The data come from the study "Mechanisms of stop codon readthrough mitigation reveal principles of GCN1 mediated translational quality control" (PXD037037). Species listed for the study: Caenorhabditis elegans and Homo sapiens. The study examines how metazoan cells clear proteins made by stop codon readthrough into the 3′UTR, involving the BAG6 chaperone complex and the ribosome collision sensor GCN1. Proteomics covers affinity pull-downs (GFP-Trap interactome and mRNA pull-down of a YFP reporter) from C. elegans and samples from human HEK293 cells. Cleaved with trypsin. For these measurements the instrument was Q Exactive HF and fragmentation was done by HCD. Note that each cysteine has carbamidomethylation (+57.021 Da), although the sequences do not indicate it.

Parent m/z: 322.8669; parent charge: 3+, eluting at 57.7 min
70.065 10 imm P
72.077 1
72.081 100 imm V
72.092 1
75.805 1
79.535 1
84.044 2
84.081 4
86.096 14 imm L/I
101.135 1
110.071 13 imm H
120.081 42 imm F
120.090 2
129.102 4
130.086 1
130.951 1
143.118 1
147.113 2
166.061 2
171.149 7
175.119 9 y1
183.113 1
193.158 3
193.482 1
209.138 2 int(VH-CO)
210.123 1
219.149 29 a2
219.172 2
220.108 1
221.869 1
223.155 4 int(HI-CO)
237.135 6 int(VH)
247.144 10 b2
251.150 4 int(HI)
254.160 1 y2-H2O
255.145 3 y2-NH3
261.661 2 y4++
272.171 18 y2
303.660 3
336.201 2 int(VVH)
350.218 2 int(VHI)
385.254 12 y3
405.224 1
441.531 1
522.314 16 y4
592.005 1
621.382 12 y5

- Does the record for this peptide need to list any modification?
  Modifications to report: none.

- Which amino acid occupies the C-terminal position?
  R = arginine.

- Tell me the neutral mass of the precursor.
  Take the m/z, subtract 1.00728, multiply what remains by 3, and you get 965.579 Da.

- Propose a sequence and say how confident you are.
    VFVVHIPR (prob. 99%)

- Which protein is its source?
  Tumor suppressor ARF (CDKN2A, Q8N726, Homo sapiens), residues 22 to 29.

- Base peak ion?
  The ion observed at m/z 72.081 is imm V. It represents the immonium ion of valine.

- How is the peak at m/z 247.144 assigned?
  At m/z 247.144 the ion is b2, which denotes the first 2 residues (VF), charge 1+.